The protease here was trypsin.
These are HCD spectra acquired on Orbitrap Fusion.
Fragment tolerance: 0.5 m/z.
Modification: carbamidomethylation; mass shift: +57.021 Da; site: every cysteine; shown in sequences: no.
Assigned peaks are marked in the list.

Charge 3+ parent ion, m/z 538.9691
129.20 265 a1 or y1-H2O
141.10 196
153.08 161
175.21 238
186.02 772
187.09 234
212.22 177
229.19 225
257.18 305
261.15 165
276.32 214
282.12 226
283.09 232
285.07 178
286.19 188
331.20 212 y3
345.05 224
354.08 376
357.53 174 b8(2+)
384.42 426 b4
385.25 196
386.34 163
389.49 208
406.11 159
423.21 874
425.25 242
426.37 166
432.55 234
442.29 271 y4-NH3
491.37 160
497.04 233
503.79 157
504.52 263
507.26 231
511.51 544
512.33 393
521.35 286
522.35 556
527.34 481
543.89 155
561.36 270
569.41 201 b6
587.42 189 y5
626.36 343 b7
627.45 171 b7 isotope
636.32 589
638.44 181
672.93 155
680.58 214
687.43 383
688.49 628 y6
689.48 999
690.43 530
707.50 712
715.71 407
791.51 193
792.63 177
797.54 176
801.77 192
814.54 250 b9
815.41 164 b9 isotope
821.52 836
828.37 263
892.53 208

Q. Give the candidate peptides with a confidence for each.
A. RGVAQGGSTLTQQLAK
Estimated probability: 0.99
Close rivals: none in contention

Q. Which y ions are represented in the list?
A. y3, y5 and y6.

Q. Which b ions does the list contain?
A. b4, b6, b7, b8 and b9.